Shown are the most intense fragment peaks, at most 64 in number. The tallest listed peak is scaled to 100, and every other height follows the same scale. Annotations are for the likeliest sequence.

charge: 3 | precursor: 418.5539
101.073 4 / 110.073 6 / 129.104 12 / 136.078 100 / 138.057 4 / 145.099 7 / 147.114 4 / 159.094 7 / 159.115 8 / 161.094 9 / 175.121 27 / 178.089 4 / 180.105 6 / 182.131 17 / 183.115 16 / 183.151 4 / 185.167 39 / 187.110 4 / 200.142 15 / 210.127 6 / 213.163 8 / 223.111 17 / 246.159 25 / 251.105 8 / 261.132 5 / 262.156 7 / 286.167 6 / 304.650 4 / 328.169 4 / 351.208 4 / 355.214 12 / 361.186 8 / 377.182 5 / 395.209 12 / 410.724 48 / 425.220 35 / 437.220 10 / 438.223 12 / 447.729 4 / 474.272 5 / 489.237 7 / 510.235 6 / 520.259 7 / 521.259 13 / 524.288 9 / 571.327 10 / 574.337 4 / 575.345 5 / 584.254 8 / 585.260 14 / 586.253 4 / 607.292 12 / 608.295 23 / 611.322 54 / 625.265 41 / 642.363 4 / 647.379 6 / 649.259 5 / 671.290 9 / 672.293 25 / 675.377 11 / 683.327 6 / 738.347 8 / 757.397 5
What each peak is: 175.121 is y1; 246.159 is y2; 361.186 is y3; 474.272 is y4; 571.327 is y5; 286.167 is y5(2+); 642.363 is y6; 757.397 is y7; 447.729 is y8(2+); 213.163 is b2; 683.327 is b6; 185.167 is a2; 110.073 is imm H
Match: VIM[+15.9949]HDAPIDAR (0.99)
Modified residues: oxidation on M3; Formula: C53H88N16O17S; Calculated monoisotopic mass: 1252.6234 Da; Share of listed intensity explained: 18%; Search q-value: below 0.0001; Residues whose order the peaks leave open: V1-I2

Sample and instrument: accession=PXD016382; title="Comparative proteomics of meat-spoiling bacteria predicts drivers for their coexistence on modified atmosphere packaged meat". Enzyme used for proteolysis: trypsin. Setup: Q Exactive HF-X, HCD.